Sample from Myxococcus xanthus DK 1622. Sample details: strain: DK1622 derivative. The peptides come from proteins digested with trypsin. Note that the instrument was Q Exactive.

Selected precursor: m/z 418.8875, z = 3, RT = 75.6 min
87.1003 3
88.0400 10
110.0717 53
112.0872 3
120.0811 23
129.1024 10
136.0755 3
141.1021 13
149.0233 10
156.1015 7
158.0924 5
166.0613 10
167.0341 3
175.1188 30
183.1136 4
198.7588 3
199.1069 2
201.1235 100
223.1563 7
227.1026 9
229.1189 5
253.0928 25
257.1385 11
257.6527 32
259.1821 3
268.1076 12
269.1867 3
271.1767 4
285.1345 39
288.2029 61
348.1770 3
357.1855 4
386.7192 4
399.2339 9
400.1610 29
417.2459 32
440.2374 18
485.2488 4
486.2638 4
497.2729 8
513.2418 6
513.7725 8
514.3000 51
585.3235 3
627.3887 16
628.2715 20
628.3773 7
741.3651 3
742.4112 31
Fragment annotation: 88.0400: a1 | 110.0717: imm H | 112.0872: imm R-NH3 | 120.0811: imm F | 158.0924: y1-NH3 | 175.1188: y1 | 199.1069: internal PE-CO | 201.1235: a2 | 227.1026: internal PE | 229.1189: b2 | 253.0928: internal HD | 257.1385: internal FH-CO | 257.6527: y4^2+ | 271.1767: y2-NH3 | 285.1345: internal FH | 288.2029: y2 | 399.2339: y3-H2O | 400.1610: internal FHD | 417.2459: y3 | 440.2374: y7^2+ | 485.2488: a4 | 497.2729: y4-NH3 | 513.2418: b4 | 513.7725: y8^2+ | 514.3000: y4 | 627.3887: y5 | 628.2715: b5 | 741.3651: b6 | 742.4112: y6
Rank 1: DLFHDLPEIR 99%
Modifications: none
Elemental formula: C57H87N15O17
Theoretical neutral mass: 1253.6404 Da
Precursor mass error: +0.2 ppm
Explained intensity: 85%
Organism: Myxococcus xanthus